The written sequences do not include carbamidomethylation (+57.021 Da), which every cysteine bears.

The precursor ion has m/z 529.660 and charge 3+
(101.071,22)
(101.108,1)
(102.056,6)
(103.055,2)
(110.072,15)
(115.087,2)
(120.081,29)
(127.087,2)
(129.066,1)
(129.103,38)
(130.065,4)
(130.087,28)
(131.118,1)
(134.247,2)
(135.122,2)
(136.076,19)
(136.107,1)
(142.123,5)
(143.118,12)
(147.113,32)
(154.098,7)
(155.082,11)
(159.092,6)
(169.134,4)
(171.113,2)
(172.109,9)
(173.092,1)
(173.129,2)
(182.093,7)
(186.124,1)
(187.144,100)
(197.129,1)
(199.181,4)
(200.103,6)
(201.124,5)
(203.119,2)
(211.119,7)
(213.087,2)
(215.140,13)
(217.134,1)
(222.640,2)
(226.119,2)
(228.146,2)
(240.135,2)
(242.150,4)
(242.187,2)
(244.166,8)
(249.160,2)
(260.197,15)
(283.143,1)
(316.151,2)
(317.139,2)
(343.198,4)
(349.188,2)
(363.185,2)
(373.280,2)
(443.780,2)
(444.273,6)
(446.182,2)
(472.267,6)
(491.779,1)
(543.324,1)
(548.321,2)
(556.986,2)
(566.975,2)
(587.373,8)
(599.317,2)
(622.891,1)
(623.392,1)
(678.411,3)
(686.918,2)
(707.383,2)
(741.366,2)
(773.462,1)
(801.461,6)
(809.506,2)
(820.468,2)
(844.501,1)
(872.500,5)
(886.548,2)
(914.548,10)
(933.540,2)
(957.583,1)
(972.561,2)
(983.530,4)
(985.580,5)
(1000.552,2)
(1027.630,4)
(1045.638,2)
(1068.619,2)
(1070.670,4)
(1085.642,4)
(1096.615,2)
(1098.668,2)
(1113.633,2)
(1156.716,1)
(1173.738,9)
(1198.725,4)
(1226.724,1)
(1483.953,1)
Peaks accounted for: 147.113 = y1, 260.197 = y2, 373.280 = y3, 187.144 = y3++, 1173.738 = y10, 587.373 = y10++, 622.891 = y11++, 686.918 = y12++, 215.140 = b2, 343.198 = b3, 129.103 = y1-H2O, 130.087 = y1-NH3, 242.187 = y2-H2O, 1156.716 = y10-NH3, 678.411 = y12-NH3++, 197.129 = b2-H2O, 143.118 = internal-GL-CO, 171.113 = internal-GL, 172.109 = internal-QA-CO, 200.103 = internal-QA, 242.150 = internal-LQ, 101.071 = Q immonium, 101.108 = K immonium, 136.076 = Y immonium, 623.392 = y11++ iso1
Match: TLQAPLTRGLYLLK
ID confidence: 0.90
Modifications: none
Formula: C74H127N19O19
Calculated monoisotopic mass: 1585.9556 Da
Share of listed intensity explained: 56%
Bonds covered: 6 of 13
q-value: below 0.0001
Protein: Iron-sulfur cluster co-chaperone protein HscB (Hscb, Q8K3A0)
Position in protein: 129-142
Protein's organism: Mus musculus
Observed mass: 1585.958 Da

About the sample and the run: The sample is from Mus musculus. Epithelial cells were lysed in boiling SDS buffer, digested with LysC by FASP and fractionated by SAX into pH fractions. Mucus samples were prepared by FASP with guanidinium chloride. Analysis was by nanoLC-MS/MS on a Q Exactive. Peptides were fragmented with HCD.